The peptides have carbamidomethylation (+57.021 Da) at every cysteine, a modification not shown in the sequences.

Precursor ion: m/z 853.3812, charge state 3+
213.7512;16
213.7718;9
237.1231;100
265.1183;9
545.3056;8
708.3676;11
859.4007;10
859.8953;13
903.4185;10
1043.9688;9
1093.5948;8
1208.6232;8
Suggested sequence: TYGSPTM[Oxidation]SPHCDDEKKYGVVDR, probable, 90%
Modified residues: oxidation on M7; Elemental formula: C107H164N30O39S2; Explained intensity: 79%; Backbone bonds with an ion: 6 of 21; From protein: Phosphomannomutase / phosphoglucomutase (SAMN04488557_4163, A0A1I7NWU2); Order not shown by the fragments: T1-Y2, G3-S8, P9-D12, E14-K16, G18-R22
Marked peaks:
m/z 237.1231: a2
m/z 859.8953: y14++ iso1
m/z 708.3676: y6
m/z 859.4007: y14++
m/z 265.1183: b2
m/z 1208.6232: y10
m/z 1093.5948: y9
m/z 545.3056: y5

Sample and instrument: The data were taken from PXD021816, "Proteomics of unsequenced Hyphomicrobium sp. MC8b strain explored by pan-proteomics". The biological material was derived from Hyphomicrobium sp. MC8b. Sample conditions: strain: MC8b; material: cells; medium: mineral minimal medium; time: exponential phase; genome: PRJEB40967. Proteolysis was carried out with trypsin. Measurements were performed with Q Exactive HF as the instrument.